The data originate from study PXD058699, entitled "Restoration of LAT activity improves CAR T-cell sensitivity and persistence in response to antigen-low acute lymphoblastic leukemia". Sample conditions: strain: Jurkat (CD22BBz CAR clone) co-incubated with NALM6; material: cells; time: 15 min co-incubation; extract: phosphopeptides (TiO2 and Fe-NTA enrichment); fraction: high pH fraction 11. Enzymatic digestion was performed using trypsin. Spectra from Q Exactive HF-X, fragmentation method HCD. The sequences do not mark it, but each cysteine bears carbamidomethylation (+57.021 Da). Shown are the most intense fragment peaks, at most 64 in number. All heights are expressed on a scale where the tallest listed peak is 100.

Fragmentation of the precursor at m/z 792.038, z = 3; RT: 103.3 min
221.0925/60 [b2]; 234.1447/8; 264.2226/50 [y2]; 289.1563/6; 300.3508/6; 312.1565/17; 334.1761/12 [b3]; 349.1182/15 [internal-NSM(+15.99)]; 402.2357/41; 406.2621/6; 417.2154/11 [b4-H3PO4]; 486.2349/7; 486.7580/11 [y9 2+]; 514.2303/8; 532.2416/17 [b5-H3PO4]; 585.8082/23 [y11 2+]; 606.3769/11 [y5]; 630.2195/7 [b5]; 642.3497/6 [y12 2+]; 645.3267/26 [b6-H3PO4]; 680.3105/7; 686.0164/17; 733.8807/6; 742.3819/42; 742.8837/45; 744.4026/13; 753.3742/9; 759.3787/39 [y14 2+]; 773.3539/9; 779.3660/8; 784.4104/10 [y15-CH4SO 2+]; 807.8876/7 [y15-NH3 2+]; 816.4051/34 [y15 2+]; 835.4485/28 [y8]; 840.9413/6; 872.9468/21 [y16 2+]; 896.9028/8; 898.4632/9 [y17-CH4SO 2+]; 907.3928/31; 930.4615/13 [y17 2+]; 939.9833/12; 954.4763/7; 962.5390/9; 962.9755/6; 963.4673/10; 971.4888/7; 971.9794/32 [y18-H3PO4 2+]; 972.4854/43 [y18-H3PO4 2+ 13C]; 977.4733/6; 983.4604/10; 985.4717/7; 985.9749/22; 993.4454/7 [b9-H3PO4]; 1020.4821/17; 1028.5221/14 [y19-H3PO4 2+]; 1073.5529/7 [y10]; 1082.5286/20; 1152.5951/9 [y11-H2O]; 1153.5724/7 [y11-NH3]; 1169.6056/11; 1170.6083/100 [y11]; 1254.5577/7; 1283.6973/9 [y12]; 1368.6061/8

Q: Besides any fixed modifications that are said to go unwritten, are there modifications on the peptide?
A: Yes. What should be reported: phosphorylation on T4, oxidation on M9 and a SILAC label on K21.

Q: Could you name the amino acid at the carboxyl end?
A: K, that is, lysine.

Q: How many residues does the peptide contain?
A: Residues: 21.

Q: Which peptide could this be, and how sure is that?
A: GYLT(+79.97)DLNSM(+15.99)IPTHGGDINDIK(+4.03) [99%]

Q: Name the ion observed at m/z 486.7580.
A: m/z 486.7580 is identified as y9 2+, representing the last 9 residues (HGGDINDIK), charge 2+.

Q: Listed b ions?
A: b2, b3 and b5.